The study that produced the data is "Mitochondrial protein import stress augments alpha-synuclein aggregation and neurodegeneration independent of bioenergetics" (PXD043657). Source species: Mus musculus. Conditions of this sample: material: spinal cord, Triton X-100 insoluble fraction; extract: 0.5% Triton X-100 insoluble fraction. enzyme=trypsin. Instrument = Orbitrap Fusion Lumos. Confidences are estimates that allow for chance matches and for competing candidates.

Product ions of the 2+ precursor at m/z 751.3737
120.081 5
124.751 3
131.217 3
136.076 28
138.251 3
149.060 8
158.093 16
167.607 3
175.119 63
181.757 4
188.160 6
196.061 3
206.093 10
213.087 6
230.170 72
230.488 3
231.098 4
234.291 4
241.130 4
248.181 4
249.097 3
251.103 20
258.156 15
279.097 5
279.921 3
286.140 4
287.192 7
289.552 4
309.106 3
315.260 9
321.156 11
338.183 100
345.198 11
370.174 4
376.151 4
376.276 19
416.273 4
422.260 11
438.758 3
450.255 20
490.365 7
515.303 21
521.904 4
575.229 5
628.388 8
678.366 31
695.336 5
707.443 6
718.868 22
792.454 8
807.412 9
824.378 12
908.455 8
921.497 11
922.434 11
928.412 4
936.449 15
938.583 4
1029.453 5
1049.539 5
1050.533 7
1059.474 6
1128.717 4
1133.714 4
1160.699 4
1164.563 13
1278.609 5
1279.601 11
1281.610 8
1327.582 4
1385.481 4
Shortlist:
  [TMT6plex]-GYLDEELDYR - 0.99
Chemical formula: C64[13C]4H101N14[15N]O23
Error: +1.9 ppm
Bonds covered: 8 of 9
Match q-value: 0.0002
Neutral mass: 1500.733 Da
Order not shown by the fragments: L3-D4
What each peak is: 136.076 -> immonium Y; 158.093 -> y1-NH3; 175.119 -> y1; 230.170 -> intact tag; 251.103 -> int. DY-CO; 279.097 -> int. DY; 287.192 -> b1; 321.156 -> y2-NH3; 338.183 -> y2; 422.260 -> a2; 450.255 -> b2; 678.366 -> b4; 695.336 -> y5; 807.412 -> b5; 824.378 -> y6; 908.455 -> a6; 936.449 -> b6; 1049.539 -> b7; 1164.563 -> b8